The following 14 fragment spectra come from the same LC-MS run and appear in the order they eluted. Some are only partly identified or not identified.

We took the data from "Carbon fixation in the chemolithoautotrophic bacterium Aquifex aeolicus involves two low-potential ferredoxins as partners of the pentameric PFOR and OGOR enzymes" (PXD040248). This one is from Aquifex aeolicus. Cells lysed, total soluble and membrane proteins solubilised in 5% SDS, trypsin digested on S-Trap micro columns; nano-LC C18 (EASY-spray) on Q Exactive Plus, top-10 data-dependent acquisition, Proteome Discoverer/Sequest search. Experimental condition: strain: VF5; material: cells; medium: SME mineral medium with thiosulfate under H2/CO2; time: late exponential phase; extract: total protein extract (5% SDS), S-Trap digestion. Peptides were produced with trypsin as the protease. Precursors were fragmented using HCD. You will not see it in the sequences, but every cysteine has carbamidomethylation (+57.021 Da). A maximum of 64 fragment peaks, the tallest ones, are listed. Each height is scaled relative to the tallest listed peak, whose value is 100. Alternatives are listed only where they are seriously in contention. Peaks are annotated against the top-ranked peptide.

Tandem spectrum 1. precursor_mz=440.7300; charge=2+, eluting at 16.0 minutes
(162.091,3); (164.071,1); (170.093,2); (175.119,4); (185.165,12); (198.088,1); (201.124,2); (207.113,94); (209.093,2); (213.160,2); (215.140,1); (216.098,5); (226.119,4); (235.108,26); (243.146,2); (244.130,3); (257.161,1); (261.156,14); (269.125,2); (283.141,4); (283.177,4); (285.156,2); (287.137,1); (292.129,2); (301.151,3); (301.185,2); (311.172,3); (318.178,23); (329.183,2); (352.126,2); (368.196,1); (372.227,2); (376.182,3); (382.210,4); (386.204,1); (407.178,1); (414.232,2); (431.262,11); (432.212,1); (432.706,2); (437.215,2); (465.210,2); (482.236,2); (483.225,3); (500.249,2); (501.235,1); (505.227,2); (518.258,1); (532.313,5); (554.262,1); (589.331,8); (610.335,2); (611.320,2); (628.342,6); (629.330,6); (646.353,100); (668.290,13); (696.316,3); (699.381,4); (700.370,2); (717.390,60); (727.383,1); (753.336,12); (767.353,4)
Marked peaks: 198.088 = GGT-H2O internal, 207.113 = a2, 215.140 = TL internal, 216.098 = GGT internal, 235.108 = b2, 243.146 = y2-H2O, 244.130 = y2-NH3, 261.156 = y2, 285.156 = LGN internal, 287.137 = AGGT internal, 292.129 = b3, 301.151 = y3-NH3, 318.178 = y3, 329.183 = GGTL internal, 386.204 = TLGN internal, 414.232 = y4-NH3, 431.262 = y4, 532.313 = y5, 589.331 = y6, 628.342 = y7-H2O, 629.330 = y7-NH3, 646.353 = y7, 699.381 = y8-H2O, 700.370 = y8-NH3, 717.390 = y8
Plausible peptides:
1. YAGGTLGNK | 99%
Modifications: none | Theoretical neutral mass: 879.4450 Da | Backbone bonds with an ion: 7 of 8 | Protein's organism: Aquifex aeolicus

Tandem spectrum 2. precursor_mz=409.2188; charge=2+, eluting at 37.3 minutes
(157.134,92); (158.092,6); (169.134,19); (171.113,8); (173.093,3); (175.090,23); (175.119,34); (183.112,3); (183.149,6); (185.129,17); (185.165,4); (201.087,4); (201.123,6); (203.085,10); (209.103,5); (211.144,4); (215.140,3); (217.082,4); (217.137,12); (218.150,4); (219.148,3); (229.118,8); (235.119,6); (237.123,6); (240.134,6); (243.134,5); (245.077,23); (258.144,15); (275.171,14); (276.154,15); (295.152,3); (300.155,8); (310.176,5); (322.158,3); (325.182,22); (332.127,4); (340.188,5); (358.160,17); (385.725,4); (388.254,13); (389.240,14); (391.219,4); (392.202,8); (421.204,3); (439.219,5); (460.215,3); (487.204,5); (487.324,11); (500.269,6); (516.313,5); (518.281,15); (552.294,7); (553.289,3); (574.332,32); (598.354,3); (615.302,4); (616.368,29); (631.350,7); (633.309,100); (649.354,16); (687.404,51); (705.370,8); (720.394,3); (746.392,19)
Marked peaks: 157.134 = a2, 185.129 = b2, 258.144 = y2-H2O, 276.154 = y2, 300.155 = b3, 358.160 = LDE internal, 389.240 = y3, 487.204 = DELE internal, 500.269 = y4-H2O, 518.281 = y4, 615.302 = y5-H2O, 633.309 = y5, 746.392 = y6
Plausible peptides:
1. ALDELEK | 99%
Modifications: none | Theoretical neutral mass: 816.4229 Da | Backbone bonds with an ion: 5 of 6 | Protein's organism: Aquifex aeolicus

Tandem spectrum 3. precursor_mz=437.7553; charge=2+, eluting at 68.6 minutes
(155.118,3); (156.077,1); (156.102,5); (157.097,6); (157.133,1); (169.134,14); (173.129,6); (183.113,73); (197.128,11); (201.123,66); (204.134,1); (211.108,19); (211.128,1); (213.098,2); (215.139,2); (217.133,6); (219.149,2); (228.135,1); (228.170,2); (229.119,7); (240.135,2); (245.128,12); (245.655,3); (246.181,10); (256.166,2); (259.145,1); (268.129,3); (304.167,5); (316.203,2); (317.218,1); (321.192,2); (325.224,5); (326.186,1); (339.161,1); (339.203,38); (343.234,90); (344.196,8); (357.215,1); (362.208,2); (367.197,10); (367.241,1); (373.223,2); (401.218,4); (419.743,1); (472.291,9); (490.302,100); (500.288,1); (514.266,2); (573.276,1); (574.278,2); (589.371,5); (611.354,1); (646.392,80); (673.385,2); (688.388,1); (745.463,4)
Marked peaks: 157.097 = VG internal, 169.134 = PV-CO internal, 197.128 = PV internal, 201.123 = a2, 211.108 = b2-H2O, 217.133 = FP-CO internal, 228.170 = y2-H2O, 229.119 = b2, 245.128 = FP internal, 245.655 = y4²⁺, 246.181 = y2, 256.166 = VGV internal, 268.129 = b3-H2O, 304.167 = GVF internal, 325.224 = y3-H2O, 343.234 = y3, 344.196 = VFP internal, 367.197 = b4-H2O, 401.218 = GVFP internal, 472.291 = y4-H2O, 490.302 = y4, 514.266 = b5-H2O, 589.371 = y5, 646.392 = y6, 745.463 = y7
Plausible peptides:
1. EVGVFPVK | 99%
Modifications: none | Theoretical neutral mass: 873.4960 Da | Backbone bonds with an ion: 6 of 7 | Protein's organism: Aquifex aeolicus

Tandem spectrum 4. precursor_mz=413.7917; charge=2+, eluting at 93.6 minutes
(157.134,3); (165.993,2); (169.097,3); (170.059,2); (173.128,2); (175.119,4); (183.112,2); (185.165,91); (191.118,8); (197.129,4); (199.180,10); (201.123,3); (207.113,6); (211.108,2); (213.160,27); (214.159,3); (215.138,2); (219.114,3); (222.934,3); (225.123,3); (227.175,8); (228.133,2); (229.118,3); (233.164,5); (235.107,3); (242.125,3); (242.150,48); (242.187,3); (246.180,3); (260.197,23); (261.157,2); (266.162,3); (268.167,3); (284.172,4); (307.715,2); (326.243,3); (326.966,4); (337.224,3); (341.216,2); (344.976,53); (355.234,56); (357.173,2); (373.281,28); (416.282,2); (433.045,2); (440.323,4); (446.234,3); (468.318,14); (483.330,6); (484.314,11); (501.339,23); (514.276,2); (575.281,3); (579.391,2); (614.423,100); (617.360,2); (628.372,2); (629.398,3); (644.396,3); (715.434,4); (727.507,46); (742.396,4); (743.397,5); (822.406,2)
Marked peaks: 185.165 = a2, 199.180 = LI-CO internal, 213.160 = b2, 227.175 = LI internal, 242.150 = IQ internal, 242.187 = y2-H2O, 260.197 = y2, 307.715 = y5²⁺, 326.243 = b3, 355.234 = LIQ internal, 373.281 = y3, 468.318 = LIQI internal, 483.330 = y4-H2O, 484.314 = y4-NH3, 501.339 = y4, 614.423 = y5, 727.507 = y6
Plausible peptides:
1. VLIQILK | 99%
Modifications: none | Theoretical neutral mass: 825.5688 Da | Backbone bonds with an ion: 5 of 6 | Protein's organism: Aquifex aeolicus

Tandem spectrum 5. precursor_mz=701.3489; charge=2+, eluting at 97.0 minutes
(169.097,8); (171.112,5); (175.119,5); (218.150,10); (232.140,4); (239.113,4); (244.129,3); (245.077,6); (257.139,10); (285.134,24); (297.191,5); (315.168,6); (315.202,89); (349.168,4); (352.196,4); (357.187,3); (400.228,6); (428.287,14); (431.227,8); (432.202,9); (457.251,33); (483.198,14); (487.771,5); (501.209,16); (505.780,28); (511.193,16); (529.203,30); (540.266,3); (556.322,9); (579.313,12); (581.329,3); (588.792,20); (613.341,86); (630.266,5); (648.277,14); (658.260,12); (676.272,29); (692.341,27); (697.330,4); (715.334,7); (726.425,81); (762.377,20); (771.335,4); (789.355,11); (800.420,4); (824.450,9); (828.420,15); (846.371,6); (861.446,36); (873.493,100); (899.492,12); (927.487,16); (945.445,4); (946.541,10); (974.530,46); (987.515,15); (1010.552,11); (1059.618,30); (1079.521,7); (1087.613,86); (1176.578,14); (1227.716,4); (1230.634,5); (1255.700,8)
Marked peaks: 169.097 = PA internal, 171.112 = IG internal, 175.119 = y1, 232.140 = y2, 245.077 = b2, 257.139 = FH-CO internal, 285.134 = FH internal, 400.228 = y4, 432.202 = FHF internal, 457.251 = y5, 501.209 = a4, 505.780 = y10²⁺, 511.193 = b4-H2O, 529.203 = b4, 556.322 = y6, 579.313 = y11²⁺, 613.341 = y7, 648.277 = a5, 658.260 = b5-H2O, 676.272 = b5, 692.341 = p-H2O²⁺, 726.425 = y8, 789.355 = b6, 846.371 = b7, 873.493 = y9, 945.445 = b8, 1010.552 = y10
Plausible peptides:
1. EDFHFIGVGPAGR | 99%
Modifications: none | Theoretical neutral mass: 1400.6837 Da | Backbone bonds with an ion: 10 of 12 | Protein's organism: Aquifex aeolicus
Probable co-eluting peptide: RAEIYEVILPAK [z=2] - 218.150 = y2, 315.202 = y3, 357.187 = b3, 428.287 = y4, 762.377 = b6, 861.446 = b7, 974.530 = b8, 1087.613 = b9, 1255.700 = b11

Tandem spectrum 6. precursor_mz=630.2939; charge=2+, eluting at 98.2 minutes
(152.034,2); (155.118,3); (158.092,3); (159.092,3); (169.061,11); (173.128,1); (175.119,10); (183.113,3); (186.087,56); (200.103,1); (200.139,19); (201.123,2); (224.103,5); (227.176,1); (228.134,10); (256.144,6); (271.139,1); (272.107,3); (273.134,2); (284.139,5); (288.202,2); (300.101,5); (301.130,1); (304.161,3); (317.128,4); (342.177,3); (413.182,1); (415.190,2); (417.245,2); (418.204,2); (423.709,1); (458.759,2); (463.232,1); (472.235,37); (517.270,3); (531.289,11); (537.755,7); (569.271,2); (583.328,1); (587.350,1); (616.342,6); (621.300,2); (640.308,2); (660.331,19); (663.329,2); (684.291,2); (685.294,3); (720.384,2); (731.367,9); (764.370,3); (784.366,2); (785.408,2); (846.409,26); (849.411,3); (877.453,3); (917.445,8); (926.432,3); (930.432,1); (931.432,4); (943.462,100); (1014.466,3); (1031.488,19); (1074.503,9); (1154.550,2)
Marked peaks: 158.092 = a2, 159.092 = imm W, 169.061 = b2-NH3, 175.119 = y1, 186.087 = b2, 256.144 = PW-CO internal, 284.139 = PW internal, 300.101 = b3-NH3, 304.161 = y2, 317.128 = b3, 413.182 = PWE internal, 417.245 = y3, 423.709 = y6²⁺, 463.232 = y7-H2O²⁺, 472.235 = y7²⁺, 531.289 = y4, 537.755 = y8²⁺, 640.308 = PWENI internal, 660.331 = y5, 846.409 = y6, 926.432 = y7-NH3, 943.462 = y7, 1074.503 = y8
Plausible peptides:
1. ANMPWENIER | 99%
Modifications: none | Theoretical neutral mass: 1258.5765 Da | Backbone bonds with an ion: 8 of 9 | Protein's organism: Aquifex aeolicus
Probable co-eluting peptide: NINWDVVNER [z=2] - 228.134 = b2, 342.177 = b3, 418.204 = y3, 517.270 = y4, 616.342 = y5, 731.367 = y6, 917.445 = y7, 1031.488 = y8

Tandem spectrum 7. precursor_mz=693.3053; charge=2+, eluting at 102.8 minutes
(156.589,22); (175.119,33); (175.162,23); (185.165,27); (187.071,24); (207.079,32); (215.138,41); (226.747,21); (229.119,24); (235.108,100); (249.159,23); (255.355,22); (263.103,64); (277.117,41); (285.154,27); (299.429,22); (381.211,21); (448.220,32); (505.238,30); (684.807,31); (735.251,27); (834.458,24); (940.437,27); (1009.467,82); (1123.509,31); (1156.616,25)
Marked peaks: 235.108 = a2, 263.103 = b2, 505.238 = y8²⁺, 1009.467 = y8, 1123.509 = y9
Plausible peptides:
1. DFNPEDFMDKK | 60%

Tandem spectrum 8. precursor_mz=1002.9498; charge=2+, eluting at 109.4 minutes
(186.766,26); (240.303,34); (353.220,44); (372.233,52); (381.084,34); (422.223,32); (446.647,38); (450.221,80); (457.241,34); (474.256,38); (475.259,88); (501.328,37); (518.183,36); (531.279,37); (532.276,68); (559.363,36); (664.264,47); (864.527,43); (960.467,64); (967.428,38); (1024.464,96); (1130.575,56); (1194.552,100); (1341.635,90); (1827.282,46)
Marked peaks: 450.221 = y4, 518.183 = b5-NH3, 664.264 = b6, 960.467 = y10-CH4SO, 967.428 = y9, 1024.464 = y10, 1130.575 = y12-CH4SO, 1194.552 = y12, 1341.635 = y13
Plausible peptides:
1. FTDGNEFGLGAEM(+15.99)GISTDK | 90%
Modifications: oxidation on M13 | Theoretical neutral mass: 2003.8782 Da | Backbone bonds with an ion: 5 of 18 | Protein's organism: Aquifex aeolicus

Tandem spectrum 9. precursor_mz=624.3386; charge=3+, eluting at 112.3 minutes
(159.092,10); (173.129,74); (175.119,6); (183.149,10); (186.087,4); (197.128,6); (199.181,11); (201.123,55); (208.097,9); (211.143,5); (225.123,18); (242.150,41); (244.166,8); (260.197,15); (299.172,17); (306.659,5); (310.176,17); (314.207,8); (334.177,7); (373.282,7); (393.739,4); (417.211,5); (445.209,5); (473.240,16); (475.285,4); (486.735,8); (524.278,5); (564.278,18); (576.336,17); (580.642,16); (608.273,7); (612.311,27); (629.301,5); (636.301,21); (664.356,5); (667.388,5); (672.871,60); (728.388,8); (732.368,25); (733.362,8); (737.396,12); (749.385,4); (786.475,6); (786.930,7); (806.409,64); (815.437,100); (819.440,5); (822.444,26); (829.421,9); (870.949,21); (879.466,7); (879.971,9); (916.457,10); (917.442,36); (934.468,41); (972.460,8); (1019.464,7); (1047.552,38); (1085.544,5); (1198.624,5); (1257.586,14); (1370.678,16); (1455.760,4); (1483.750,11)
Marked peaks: 225.123 = b2-NH3, 242.150 = b2, 260.197 = y2, 299.172 = b3, 373.282 = y3, 664.356 = y11-NH3²⁺, 672.871 = y11²⁺, 728.388 = y12-H2O²⁺, 737.396 = y12²⁺, 786.930 = y13²⁺, 806.409 = b14²⁺, 815.437 = y14²⁺, 870.949 = y15-NH3²⁺, 879.466 = y15²⁺, 879.971 = y15²⁺ M+1, 1455.760 = y12-H2O
Plausible peptides:
1. LQGVEPPRPMTYELLK | 90%
Modifications: none | Theoretical neutral mass: 1870.0023 Da | Backbone bonds with an ion: 7 of 15 | Protein's organism: Aquifex aeolicus

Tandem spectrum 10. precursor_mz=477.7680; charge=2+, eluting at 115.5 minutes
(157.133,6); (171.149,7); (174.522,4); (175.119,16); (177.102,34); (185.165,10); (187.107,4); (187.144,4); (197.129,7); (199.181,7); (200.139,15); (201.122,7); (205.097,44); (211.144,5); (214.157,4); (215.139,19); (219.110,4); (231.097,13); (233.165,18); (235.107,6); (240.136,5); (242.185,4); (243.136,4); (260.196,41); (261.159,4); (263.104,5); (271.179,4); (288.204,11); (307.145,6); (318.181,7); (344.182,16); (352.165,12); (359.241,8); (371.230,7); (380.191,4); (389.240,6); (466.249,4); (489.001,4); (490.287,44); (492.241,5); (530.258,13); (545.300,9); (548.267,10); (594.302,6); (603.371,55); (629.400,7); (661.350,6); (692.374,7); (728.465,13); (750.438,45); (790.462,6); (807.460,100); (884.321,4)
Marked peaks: 177.102 = a2, 187.144 = LT-CO internal, 197.129 = LT-H2O internal, 205.097 = b2, 215.139 = LT internal, 231.097 = TE internal, 233.165 = FL-CO internal, 242.185 = y2-H2O, 243.136 = EI internal, 260.196 = y2, 261.159 = FL internal, 318.181 = GFL internal, 344.182 = LTE internal, 352.165 = b3, 371.230 = y3-H2O, 389.240 = y3, 490.287 = y4, 603.371 = y5, 750.438 = y6, 807.460 = y7
Plausible peptides:
1. FGFLTEIK | 99%
Modifications: none | Theoretical neutral mass: 953.5222 Da | Backbone bonds with an ion: 6 of 7 | Protein's organism: Aquifex aeolicus

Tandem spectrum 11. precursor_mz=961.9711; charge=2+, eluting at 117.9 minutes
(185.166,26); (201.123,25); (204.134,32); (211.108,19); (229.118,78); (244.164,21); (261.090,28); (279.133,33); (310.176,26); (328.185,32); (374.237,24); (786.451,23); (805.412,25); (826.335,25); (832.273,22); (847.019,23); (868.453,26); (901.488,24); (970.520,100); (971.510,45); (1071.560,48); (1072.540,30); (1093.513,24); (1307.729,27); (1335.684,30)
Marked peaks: 201.123 = a2, 204.134 = y2, 211.108 = b2-H2O, 229.118 = b2, 261.090 = ME internal, 310.176 = b3-H2O, 328.185 = b3, 374.237 = y4, 970.520 = y9, 1071.560 = y10, 1335.684 = y12
Plausible peptides:
1. EVVMETYTPEQIEAVGK | 90%
Modifications: none | Theoretical neutral mass: 1921.9343 Da | Backbone bonds with an ion: 7 of 16 | Protein's organism: Aquifex aeolicus

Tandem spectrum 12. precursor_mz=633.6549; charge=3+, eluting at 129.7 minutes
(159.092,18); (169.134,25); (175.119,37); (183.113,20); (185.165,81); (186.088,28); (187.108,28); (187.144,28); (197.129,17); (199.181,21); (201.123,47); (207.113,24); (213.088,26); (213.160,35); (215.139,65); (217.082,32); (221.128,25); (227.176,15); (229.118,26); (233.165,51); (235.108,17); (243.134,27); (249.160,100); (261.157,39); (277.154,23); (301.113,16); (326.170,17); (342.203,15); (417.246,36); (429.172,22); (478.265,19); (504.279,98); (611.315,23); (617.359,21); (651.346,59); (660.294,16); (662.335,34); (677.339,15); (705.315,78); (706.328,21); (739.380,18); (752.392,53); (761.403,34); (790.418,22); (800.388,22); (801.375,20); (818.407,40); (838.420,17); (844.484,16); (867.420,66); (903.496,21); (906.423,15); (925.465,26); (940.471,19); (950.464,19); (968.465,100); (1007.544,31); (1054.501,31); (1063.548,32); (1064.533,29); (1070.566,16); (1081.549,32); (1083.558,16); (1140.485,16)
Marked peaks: 186.088 = GAG internal, 249.160 = a2, 277.154 = b2, 301.113 = GQD internal, 342.203 = DLL internal, 417.246 = y4, 504.279 = y5, 651.346 = y6, 705.315 = b7, 752.392 = y7, 800.388 = b8-H2O, 801.375 = b8-NH3, 818.407 = b8, 867.420 = y8, 950.464 = y9-H2O, 968.465 = y9, 1063.548 = y10-H2O, 1064.533 = y10-NH3, 1081.549 = y10
Plausible peptides:
1. LYGAGQDLLTDTFSGNVK | 99%
Modifications: none | Theoretical neutral mass: 1897.9422 Da | Backbone bonds with an ion: 9 of 17 | Protein's organism: Aquifex aeolicus

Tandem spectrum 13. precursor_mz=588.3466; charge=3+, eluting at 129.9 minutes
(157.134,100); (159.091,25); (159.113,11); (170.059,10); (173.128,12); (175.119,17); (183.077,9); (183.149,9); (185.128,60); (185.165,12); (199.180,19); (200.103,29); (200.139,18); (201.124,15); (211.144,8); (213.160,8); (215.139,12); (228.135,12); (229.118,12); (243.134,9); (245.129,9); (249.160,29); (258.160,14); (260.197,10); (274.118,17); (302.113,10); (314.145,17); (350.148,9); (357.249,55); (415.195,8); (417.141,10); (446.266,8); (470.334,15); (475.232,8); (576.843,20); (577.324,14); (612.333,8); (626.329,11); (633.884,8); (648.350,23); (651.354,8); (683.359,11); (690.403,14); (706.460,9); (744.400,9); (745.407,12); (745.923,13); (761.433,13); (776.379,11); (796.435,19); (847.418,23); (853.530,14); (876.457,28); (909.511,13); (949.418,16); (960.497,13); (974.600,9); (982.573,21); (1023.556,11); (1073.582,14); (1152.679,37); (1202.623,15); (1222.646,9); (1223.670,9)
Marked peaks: 157.134 = a2, 185.128 = b2, 260.197 = y2, 314.145 = AQN internal, 357.249 = y3, 470.334 = y4, 576.843 = y10²⁺, 690.403 = y12²⁺, 706.460 = y6, 745.923 = y13-NH3²⁺, 853.530 = y7, 982.573 = y8, 1152.679 = y10
Plausible peptides:
1. ALAQNLGIEFHVIPIK | 99%
Modifications: none | Theoretical neutral mass: 1762.0141 Da | Backbone bonds with an ion: 9 of 15 | Protein's organism: Aquifex aeolicus
Probable co-eluting peptide: DWDLAMSIAR [z=2] - 175.119 = y1, 302.113 = b2, 417.141 = b3, 648.350 = y6, 761.433 = y7, 876.457 = y8

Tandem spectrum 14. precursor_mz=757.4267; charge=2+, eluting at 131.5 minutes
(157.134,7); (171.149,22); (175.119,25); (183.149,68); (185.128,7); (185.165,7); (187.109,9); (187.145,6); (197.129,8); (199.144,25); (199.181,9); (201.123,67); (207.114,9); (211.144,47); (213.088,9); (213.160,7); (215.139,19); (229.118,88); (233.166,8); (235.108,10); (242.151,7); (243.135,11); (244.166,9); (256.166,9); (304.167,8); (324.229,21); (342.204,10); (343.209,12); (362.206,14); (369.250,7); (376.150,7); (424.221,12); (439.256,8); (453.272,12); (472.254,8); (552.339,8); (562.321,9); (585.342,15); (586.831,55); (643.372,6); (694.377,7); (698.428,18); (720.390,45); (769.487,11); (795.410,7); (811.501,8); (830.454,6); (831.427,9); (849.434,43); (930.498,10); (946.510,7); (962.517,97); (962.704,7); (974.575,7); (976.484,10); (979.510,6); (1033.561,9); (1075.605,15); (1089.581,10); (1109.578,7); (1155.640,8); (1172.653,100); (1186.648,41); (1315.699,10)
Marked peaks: 183.149 = LP-CO internal, 201.123 = a2, 211.144 = LP internal, 215.139 = LE-CO internal, 229.118 = b2, 243.135 = LE internal, 324.229 = LLP internal, 342.204 = b3, 362.206 = y3, 439.256 = b4, 453.272 = PILE internal, 552.339 = b5, 562.321 = y5, 586.831 = y11²⁺, 643.372 = y12²⁺, 720.390 = y7, 831.427 = y8-H2O, 849.434 = y8, 962.517 = y9, 1075.605 = y10, 1172.653 = y11
Plausible peptides:
1. DLLPILEGTTVNTK | 99%
Modifications: none | Theoretical neutral mass: 1512.8399 Da | Backbone bonds with an ion: 8 of 13 | Protein's organism: Aquifex aeolicus